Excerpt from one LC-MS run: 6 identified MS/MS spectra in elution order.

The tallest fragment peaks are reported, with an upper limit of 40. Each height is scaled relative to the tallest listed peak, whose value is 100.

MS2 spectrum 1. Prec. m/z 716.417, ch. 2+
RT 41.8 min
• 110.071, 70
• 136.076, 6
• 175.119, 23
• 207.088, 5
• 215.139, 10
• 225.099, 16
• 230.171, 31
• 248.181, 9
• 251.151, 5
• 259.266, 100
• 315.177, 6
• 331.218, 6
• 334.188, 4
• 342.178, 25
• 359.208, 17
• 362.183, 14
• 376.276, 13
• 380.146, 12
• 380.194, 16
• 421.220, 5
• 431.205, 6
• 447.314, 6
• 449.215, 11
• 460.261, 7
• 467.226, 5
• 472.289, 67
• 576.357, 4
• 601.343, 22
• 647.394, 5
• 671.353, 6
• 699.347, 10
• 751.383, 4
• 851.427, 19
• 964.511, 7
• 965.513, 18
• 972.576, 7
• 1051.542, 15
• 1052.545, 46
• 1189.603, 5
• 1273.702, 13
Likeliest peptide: (tmt)-ETPNLAEAK(tmt) via the M+1 peak 90%
Modified residues: a TMT 6/10/11-plex tag on the N-terminus and a TMT 6/10/11-plex tag on K9
Calculated monoisotopic mass: 1429.8182 Da
Backbone bonds with an ion: 6 of 8
Source protein: Methylated-DNA--protein-cysteine methyltransferase, constitutive (ogt, P11742)
Residues: 47-55
Residues whose order the peaks leave open: E1-T2, P3-N4
Fragment assignments:
  376.276 y1 +K(tmt)
  447.314 y2 +A
  576.357 y3 +E
  647.394 y4 +A
  460.261 b2 +(tmt)-ET
  671.353 b4 +PN
  331.218 a1
  230.171 intact tag

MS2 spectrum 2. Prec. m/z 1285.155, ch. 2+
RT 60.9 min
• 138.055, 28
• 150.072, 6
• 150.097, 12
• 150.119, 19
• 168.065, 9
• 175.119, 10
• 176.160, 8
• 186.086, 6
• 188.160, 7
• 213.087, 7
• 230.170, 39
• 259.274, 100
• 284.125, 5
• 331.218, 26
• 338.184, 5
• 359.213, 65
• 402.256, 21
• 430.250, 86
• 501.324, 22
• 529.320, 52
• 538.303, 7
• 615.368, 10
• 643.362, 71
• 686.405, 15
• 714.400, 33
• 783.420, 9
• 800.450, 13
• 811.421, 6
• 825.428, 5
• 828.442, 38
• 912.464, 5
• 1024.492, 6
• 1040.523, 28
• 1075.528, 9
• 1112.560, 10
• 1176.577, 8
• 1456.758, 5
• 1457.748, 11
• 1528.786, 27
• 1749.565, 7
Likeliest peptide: (tmt)-EAVNANPDAPALTYSGQTLSYR via the M+2 peak 95%
Modified residues: a TMT 6/10/11-plex tag on the N-terminus
Calculated monoisotopic mass: 2566.2866 Da
Backbone bonds with an ion: 11 of 21
Source protein: Surfactin synthase subunit 3 (srfAC, Q08787)
Residues: 472-493
Residues whose order the peaks leave open: P7-D8, P10-T18, L19-S20
Fragment assignments:
  175.119 y1 +R
  338.184 y2 +Y
  538.303 y4 +LS
  1456.758 y13
  359.213 b1 +(tmt)-E
  430.250 b2 +A
  529.320 b3 +V
  643.362 b4 +N
  714.400 b5 +A
  828.442 b6 +N
  1040.523 b8 +PD
  811.421 b6-17
  331.218 a1
  402.256 a2
  501.324 a3
  615.368 a4
  686.405 a5
  800.450 a6
  186.086 int. NA
  213.087 int. PD
  284.125 int. PDA
  230.170 intact tag

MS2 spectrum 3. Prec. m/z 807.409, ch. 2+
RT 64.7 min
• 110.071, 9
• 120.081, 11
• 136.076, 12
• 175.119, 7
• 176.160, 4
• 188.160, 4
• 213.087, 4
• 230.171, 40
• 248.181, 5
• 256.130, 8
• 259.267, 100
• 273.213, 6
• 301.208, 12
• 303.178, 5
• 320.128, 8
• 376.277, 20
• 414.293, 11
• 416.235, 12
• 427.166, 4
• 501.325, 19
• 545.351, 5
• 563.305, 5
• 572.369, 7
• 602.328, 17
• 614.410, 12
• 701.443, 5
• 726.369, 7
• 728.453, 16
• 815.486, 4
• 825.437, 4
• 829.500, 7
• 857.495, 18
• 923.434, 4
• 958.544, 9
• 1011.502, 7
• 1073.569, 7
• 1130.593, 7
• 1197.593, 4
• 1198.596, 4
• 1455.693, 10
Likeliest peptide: (tmt)-ADFYVADIGEGAR via the M+1 peak 99%
Modified residues: a TMT 6/10/11-plex tag on the N-terminus
Calculated monoisotopic mass: 1611.8096 Da
Backbone bonds with an ion: 8 of 12
Source protein: Galactokinase (galK, P39574)
Residues: 373-385
Residues whose order the peaks leave open: A6-D7, I8-E10, G11-A12
Fragment assignments:
  175.119 y1 +R
  303.178 y3 +GA
  602.328 y6 +IGE
  1197.593 y11
  301.208 b1 +(tmt)-A
  416.235 b2 +D
  563.305 b3 +F
  726.369 b4 +Y
  825.437 b5 +V
  1011.502 b7 +AD
  273.213 a1
  120.081 Imm-F
  136.076 Imm-Y
  230.171 intact tag
  1198.596 y11 iso1

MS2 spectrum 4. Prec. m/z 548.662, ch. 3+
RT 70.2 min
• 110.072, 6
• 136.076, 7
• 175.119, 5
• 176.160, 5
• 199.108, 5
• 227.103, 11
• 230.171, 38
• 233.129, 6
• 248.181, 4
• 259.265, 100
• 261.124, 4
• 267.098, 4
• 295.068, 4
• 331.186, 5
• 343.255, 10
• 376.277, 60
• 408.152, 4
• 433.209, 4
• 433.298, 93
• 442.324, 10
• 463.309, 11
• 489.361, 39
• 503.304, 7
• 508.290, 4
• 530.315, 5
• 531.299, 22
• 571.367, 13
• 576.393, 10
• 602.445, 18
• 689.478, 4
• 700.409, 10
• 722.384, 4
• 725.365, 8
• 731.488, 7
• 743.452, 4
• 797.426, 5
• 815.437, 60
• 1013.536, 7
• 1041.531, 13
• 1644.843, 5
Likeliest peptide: (tmt)-LVEEDPELLK(tmt) via the M+1 peak 99%
Modified residues: a TMT 6/10/11-plex tag on the N-terminus and a TMT 6/10/11-plex tag on K10
Calculated monoisotopic mass: 1641.9595 Da
Backbone bonds with an ion: 9 of 9
Source protein: N5-carboxyaminoimidazole ribonucleotide synthase (purK, P12045)
Residues: 323-332
Residues whose order the peaks leave open: none
Fragment assignments:
  376.277 y1 +K(tmt)
  489.361 y2 +L
  602.445 y3 +L
  731.488 y4 +E
  343.255 b1 +(tmt)-L
  442.324 b2 +V
  571.367 b3 +E
  700.409 b4 +E
  815.437 b5 +D
  1041.531 b7 +PE
  797.426 b5-18
  1013.536 a7
  230.171 intact tag

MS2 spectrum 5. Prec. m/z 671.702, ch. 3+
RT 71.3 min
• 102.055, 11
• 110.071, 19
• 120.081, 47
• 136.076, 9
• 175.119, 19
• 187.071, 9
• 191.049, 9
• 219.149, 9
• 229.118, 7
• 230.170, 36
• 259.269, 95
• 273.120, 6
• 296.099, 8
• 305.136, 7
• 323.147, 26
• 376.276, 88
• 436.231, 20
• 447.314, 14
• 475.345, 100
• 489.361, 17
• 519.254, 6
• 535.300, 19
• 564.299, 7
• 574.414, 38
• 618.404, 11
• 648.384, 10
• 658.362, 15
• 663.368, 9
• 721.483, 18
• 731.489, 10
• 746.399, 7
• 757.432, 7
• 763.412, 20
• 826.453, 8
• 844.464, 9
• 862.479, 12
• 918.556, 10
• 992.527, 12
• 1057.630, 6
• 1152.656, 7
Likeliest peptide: GQHIVLDVEDGEFVVK(tmt) 99%
Modified residues: a TMT 6/10/11-plex tag on K16
Calculated monoisotopic mass: 2012.0781 Da
Backbone bonds with an ion: 10 of 15
Source protein: Negative regulator of genetic competence ClpC/MecB (clpC, P37571)
Residues: 789-804
Residues whose order the peaks leave open: G1-H3, E9-E12
Fragment assignments:
  376.276 y1 +K(tmt)
  475.345 y2 +V
  574.414 y3 +V
  721.483 y4 +F
  323.147 b3 +GQH
  436.231 b4 +I
  535.300 b5 +V
  648.384 b6 +L
  763.412 b7 +D
  862.479 b8 +V
  305.136 b3-18
  844.464 b8-18
  187.071 int. GE
  229.118 int. LD
  102.055 Imm-E
  110.071 Imm-H
  120.081 Imm-F
  230.170 intact tag

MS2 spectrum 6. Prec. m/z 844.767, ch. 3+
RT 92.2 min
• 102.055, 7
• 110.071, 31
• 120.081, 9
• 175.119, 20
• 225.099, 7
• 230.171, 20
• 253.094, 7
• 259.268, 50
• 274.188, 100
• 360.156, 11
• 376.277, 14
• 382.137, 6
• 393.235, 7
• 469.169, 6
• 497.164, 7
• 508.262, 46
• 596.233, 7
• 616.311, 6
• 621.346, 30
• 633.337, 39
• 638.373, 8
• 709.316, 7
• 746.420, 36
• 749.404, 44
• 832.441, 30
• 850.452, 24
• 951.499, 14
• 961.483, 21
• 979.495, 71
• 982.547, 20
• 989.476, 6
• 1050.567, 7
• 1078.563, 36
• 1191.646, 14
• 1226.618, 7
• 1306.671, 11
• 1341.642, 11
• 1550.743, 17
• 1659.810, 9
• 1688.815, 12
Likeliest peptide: (tmt)-YDLQTEVLN(deam)EDHVLPFDVR 99%
Modified residues: a TMT 6/10/11-plex tag on the N-terminus and deamidation on N9
Calculated monoisotopic mass: 2531.2747 Da
Backbone bonds with an ion: 14 of 18
Source protein: Putative adenine deaminase YerA (yerA, O34909)
Residues: 147-165
Residues whose order the peaks leave open: E10-D11, H12-V13, P15-D17
Fragment assignments:
  175.119 y1 +R
  274.188 y2 +V
  633.337 y5 +PFD
  746.420 y6 +L
  982.547 y8 +HV
  1226.618 y10 +ED
  1341.642 y11 +N(deam)
  393.235 b1 +(tmt)-Y
  508.262 b2 +D
  621.346 b3 +L
  749.404 b4 +Q
  850.452 b5 +T
  979.495 b6 +E
  1078.563 b7 +V
  1191.646 b8 +L
  1306.671 b9 +N(deam)
  1550.743 b11 +ED
  616.311 y5-17
  832.441 b5-18
  961.483 b6-18
  951.499 a6
  1050.567 a7
  225.099 int. DH-28
  253.094 int. DH
  360.156 int. PFD
  382.137 int. EDH
  497.164 int. N(deam)EDH
  102.055 Imm-E
  110.071 Imm-H
  120.081 Imm-F
  230.171 intact tag

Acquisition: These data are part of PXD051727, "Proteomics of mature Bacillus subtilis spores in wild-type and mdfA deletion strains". The sample is from Bacillus subtilis PY79. The proteins had been digested by trypsin. Note that the instrument was Orbitrap Fusion.